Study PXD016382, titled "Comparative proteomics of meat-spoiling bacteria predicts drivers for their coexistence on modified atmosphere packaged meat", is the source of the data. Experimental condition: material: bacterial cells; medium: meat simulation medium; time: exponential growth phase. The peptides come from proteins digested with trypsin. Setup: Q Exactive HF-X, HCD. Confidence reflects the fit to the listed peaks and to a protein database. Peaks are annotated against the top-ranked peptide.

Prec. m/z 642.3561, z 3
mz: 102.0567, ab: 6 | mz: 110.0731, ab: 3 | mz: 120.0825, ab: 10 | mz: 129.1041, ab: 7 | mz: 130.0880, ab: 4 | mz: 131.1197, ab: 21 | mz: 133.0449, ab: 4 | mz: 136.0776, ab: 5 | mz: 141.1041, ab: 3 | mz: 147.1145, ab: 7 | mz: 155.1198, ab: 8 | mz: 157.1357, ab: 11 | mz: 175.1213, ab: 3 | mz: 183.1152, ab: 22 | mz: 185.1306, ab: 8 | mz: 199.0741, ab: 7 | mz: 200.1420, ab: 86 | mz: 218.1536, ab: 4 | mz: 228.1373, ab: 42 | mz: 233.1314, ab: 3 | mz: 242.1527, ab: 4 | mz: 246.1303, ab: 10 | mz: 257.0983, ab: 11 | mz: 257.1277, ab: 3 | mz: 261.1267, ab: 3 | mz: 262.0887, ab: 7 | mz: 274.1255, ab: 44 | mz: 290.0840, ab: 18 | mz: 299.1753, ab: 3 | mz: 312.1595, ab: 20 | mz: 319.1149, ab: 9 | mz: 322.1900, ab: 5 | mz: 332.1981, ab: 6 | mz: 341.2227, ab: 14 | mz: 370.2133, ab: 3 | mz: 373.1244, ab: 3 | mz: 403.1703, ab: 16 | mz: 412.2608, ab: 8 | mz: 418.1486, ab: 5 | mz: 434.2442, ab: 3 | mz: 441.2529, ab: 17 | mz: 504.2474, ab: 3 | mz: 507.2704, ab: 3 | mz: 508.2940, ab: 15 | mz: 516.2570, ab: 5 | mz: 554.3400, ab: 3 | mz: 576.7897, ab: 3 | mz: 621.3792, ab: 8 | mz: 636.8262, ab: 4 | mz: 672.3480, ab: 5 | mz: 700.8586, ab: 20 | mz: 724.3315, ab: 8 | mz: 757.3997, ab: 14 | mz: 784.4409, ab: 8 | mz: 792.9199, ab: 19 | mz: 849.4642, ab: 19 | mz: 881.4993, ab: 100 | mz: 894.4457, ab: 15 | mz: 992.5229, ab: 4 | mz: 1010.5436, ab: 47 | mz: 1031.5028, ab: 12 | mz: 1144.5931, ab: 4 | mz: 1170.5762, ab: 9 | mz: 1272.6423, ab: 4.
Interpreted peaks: 110.0731 (Imm-H), 129.1041 (y1-18), 130.0880 (y1-17), 136.0776 (Imm-Y), 147.1145 (y1), 200.1420 (a2), 218.1536 (y2), 228.1373 (b2), 242.1527 (internal-ALG), 257.1277 (internal-GAGA), 299.1753 (internal-LGAG), 322.1900 (internal-ALH), 332.1981 (y3), 341.2227 (b3), 412.2608 (b4), 504.2474 (y5), 516.2570 (y10(2+)), 636.8262 (y13(2+)), 672.3480 (y14(2+)), 700.8586 (y15(2+)), 724.3315 (y7), 757.3997 (y16(2+)), 792.9199 (y17(2+)), 849.4642 (y18(2+)), 894.4457 (y9), 1031.5028 (y10), 1144.5931 (y11), 1272.6423 (y13)
Potential peptides:
1) NIIALGAGALHGLGYGDNAK (almost certain)
Mods: none
Elemental formula: C85H137N25O26
Calculated monoisotopic mass: 1924.0167 Da
Intensity explained: 41%
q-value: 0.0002
Protein's organism: Carnobacterium maltaromaticum